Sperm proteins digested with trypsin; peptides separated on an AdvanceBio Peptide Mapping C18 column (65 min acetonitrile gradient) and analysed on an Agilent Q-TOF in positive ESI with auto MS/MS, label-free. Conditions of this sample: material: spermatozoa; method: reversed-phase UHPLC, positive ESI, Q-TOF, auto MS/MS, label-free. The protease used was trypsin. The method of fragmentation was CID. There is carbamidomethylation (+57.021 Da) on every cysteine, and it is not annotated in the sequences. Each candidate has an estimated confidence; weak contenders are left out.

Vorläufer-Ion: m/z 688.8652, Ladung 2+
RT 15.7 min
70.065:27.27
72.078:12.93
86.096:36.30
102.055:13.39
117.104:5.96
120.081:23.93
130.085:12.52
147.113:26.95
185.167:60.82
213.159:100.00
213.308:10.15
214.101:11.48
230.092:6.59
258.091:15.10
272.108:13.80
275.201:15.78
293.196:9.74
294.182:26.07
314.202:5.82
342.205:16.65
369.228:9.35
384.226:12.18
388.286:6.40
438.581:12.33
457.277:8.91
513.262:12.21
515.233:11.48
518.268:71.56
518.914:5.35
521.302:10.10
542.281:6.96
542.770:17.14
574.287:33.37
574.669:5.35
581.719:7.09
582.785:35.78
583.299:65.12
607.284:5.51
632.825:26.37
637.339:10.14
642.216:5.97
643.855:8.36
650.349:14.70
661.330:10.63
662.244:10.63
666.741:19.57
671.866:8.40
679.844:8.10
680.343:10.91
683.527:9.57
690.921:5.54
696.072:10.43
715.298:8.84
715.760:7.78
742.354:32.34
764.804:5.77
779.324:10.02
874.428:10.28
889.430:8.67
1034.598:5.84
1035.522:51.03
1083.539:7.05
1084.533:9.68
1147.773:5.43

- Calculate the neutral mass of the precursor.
  1375.716 Da, from (m/z − 1.00728) × 2.

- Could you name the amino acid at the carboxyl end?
  Lysine, K.

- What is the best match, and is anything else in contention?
  #1 LVEPCKEAGVFK (prob. 99%)

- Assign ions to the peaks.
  {"147.113": "y1", "294.182": "y2", "521.302": "y5", "650.349": "y6", "1035.522": "y9", "518.268": "y9^2+", "582.785": "y10^2+", "213.159": "b2", "342.205": "b3", "1083.539": "b10", "542.281": "b10^2+", "130.085": "y1-NH3", "574.287": "y10-NH3^2+", "185.167": "a2", "314.202": "a3", "680.343": "precursor-NH3^2+", "258.091": "int PC", "70.065": "imm P", "72.078": "imm V", "86.096": "imm L/I", "102.055": "imm E", "120.081": "imm F"}

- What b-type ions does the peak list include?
  b2, b3 and b10.